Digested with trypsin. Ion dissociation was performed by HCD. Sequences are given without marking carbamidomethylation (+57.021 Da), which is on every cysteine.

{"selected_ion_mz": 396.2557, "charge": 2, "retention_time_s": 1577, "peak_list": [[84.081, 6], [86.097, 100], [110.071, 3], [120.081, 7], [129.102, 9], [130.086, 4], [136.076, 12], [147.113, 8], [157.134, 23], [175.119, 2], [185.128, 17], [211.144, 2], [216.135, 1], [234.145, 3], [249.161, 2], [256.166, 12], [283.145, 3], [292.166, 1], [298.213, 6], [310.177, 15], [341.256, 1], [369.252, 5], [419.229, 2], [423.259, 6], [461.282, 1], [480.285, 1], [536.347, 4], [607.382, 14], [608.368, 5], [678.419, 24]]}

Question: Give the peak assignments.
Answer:
y1 +K: 147.113
y2 +Y: 310.177
y3 +L: 423.259
y4 +L: 536.347
y5 +A: 607.382
y6 +A: 678.419
b2 +IA: 185.128
b3 +A: 256.166
b4 +L: 369.252
y1-H2O: 129.102
y1-NH3: 130.086
y2-H2O: 292.166
a2: 157.134
a4: 341.256
ALL internal: 298.213
immonium K-NH3: 84.081
immonium L/I: 86.097
immonium Y: 136.076

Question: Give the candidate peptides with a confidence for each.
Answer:
- IAALLYK: 99%